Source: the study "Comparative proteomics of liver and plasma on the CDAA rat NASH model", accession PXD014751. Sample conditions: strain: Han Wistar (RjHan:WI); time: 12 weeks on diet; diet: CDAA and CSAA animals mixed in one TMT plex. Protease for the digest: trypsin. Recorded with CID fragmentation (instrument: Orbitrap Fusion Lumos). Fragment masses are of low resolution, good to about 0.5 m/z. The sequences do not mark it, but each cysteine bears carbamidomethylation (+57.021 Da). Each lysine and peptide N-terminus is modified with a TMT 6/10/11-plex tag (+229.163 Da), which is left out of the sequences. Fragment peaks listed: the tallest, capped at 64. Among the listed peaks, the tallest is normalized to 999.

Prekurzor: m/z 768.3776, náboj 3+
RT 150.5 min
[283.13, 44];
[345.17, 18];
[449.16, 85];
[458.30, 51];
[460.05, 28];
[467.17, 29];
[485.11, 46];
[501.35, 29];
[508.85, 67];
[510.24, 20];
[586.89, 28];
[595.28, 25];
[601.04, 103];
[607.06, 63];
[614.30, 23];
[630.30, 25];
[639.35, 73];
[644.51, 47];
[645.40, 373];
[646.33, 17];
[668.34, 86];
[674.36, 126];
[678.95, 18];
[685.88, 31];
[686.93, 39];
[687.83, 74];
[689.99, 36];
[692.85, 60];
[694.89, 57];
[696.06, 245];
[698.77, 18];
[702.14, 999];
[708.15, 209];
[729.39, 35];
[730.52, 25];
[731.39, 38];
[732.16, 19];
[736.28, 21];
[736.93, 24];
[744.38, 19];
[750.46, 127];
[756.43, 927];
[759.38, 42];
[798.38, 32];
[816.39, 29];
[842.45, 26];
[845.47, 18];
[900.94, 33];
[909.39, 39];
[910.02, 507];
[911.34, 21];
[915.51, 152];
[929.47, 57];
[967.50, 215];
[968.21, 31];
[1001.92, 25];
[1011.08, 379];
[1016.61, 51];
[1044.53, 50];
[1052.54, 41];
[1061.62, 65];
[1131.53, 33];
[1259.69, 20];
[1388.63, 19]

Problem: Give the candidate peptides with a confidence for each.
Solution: DGVLDSVTDQDSKDSTY
Estimated probability: 99%
Close rivals: n/a

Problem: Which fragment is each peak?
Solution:
y2	283.13
b1	345.17
y4-H2O	467.17
y4	485.11
b3	501.35
b8^2	508.85
y8^2	586.89
b4	614.30
b10^2	630.30
y9^2	644.51
b11^2	687.83
y10^2	694.89
b5	729.39
b12^2	731.39
b6-H2O	798.38
b6	816.39
y5	842.45
b13^2	910.02
b7	915.51
y6	929.47
b14^2	967.50
b15^2	1011.08
b8	1016.61
y7	1044.53
b16^2	1061.62
b9	1131.53
b10	1259.69
y10	1388.63